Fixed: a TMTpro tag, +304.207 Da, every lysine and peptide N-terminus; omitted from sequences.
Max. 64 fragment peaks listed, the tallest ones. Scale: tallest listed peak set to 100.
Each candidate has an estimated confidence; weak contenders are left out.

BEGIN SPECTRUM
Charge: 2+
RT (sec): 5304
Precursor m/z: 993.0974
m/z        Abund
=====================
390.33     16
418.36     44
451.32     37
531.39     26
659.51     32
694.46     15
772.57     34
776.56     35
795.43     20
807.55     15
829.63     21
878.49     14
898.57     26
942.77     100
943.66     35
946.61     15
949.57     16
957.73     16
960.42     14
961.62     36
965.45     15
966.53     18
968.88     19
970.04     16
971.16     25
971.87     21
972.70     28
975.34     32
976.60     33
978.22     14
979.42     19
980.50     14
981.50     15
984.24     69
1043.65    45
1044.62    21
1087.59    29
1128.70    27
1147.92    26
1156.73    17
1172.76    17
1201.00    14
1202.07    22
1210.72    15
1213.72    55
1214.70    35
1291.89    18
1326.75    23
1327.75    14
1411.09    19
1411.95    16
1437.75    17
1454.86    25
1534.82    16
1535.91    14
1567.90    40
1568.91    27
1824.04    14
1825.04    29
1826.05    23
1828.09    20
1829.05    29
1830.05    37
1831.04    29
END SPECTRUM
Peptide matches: {"IIQLGLTFTNEK": "99%"}
Mods: only the fixed ones
Elemental formula: C79[13C]14H155N17[15N]4O25
Monoisotopic mass: 1984.1854 Da
Precursor error: -2.6 ppm
Protein match: CCR4-NOT transcription complex subunit 8 (CNOT8, Q9UFF9)
Residues: 74-85
Protein's organism: Homo sapiens
Order taken from the database: T7-F8, N10-E11
Peak annotations: y1 at 451.32; y3 at 694.46; y4 at 795.43; y6 at 1043.65; y7 at 1156.73; y8 at 1213.72; y9 at 1326.75; y10 at 1454.86; y11 at 1567.90; b1 at 418.36; b2 at 531.39; b3 at 659.51; b4 at 772.57; b5 at 829.63; b6 at 942.77; b9 at 1291.89; b11 at 1534.82; b8-H2O at 1172.76; a1 at 390.33; p-H2O 2+ at 984.24; b6 M+1 at 943.66; y6 M+1 at 1044.62; y8 M+1 at 1214.70; y9 M+1 at 1327.75; b11 M+1 at 1535.91; y11 M+1 at 1568.91

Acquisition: Taxon: Homo sapiens. Sample conditions: strain: HEK293T; material: cultured cells; extract: AHA-labelled newly synthesized proteins, streptavidin enrichment. Proteins were digested with trypsin. MS instrument: Orbitrap Fusion Lumos | fragmentation: CID. Fragments were measured at unit resolution, so match them within 0.5 m/z.